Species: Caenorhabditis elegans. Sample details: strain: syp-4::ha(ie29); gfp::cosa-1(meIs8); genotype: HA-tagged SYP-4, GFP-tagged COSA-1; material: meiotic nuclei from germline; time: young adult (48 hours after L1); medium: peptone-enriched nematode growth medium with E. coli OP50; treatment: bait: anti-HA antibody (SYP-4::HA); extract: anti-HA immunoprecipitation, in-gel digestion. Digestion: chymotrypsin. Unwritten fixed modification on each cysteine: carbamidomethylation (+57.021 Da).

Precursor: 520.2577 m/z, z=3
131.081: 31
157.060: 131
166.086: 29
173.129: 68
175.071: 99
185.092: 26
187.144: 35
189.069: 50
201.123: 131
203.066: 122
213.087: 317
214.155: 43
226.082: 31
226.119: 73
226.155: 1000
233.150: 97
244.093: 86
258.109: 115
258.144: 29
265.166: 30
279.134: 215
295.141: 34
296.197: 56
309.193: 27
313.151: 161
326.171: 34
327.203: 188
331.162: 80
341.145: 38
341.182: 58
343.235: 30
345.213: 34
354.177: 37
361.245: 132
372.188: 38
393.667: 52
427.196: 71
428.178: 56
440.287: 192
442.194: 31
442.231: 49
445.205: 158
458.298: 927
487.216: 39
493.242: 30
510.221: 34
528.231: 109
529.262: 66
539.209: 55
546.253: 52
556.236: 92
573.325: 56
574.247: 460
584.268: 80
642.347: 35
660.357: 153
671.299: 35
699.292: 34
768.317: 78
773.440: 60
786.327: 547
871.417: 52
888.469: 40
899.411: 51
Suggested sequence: SDKNEPDLSDPKTL 99%
Modifications: none
Calculated monoisotopic mass: 1557.7522 Da
Precursor error: -0.6 ppm
Explained intensity: 84%
Protein's organism: Caenorhabditis elegans
Peaks accounted for:
- b3++, 166.086
- LS-CO internal, 173.129
- a2, 175.071
- PD-CO internal, 185.092
- LS internal, 201.123
- b2, 203.066
- PD internal, 213.087
- NE-H2O internal, 226.082
- PK internal, 226.155
- y2, 233.150
- NE internal, 244.093
- PKT-H2O internal, 309.193
- b3-H2O, 313.151
- PDL internal, 326.171
- PKT internal, 327.203
- b3, 331.162
- NEP internal, 341.145
- DPK internal, 341.182
- y3-H2O, 343.235
- KNE-H2O internal, 354.177
- y3, 361.245
- KNE internal, 372.188
- b7++, 393.667
- b4-H2O, 427.196
- b4-NH3, 428.178
- y4-H2O, 440.287
- DPKT internal, 442.231
- b4, 445.205
- y4, 458.298
- DKNE internal, 487.216
- PDLSD internal, 528.231
- a5, 546.253
- b5-H2O, 556.236
- y5, 573.325
- b5, 574.247
- y6-H2O, 642.347
- y6, 660.357
- b6, 671.299
- b7-H2O, 768.317
- y7, 773.440
- b7, 786.327
- a8, 871.417
- y8, 888.469
- b8, 899.411